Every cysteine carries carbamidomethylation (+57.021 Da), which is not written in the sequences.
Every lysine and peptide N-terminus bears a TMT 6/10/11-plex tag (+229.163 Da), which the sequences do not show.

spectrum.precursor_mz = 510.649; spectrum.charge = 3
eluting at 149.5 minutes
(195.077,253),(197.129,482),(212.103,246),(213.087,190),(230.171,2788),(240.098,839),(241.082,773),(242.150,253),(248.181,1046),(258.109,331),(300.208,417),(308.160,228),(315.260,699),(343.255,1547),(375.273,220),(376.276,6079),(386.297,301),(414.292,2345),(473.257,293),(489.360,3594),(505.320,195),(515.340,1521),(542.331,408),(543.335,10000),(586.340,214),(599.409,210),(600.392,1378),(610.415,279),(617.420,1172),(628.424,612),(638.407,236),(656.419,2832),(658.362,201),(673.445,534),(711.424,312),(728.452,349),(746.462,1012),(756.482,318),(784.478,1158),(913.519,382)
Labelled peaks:
543.335 → b3
376.276 → y1
489.360 → y2
656.419 → b4
230.171 → intact tag
414.292 → b2
343.255 → b1
515.340 → a3
600.392 → y3-17
617.420 → y3
784.478 → b5
746.462 → y4
240.098 → int(QE-18)
315.260 → a1
628.424 → a4
913.519 → b6
728.452 → y4-18
258.109 → int(QE)
756.482 → a5
386.297 → a2
242.150 → int(LQ)
638.407 → b4-18
599.409 → y3-18
Best candidate: LAELQEQLK (confident, 99%)
Elemental formula: C63[13C]8H122N14[15N]2O20
Calculated monoisotopic mass: 1528.9230 Da
Observed mass: 1528.925 Da
Order not fixed by the main ion series: none

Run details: The sample is from Homo sapiens. Recorded for this sample: material: lung tissue; clinical group: never-smoker lung adenocarcinoma without EGFR or ALK alteration; extract: tryptic peptides, high-pH reversed-phase fraction, global proteome; fraction: 23. Digestion of the proteins employed trypsin. Acquired on Q Exactive with HCD.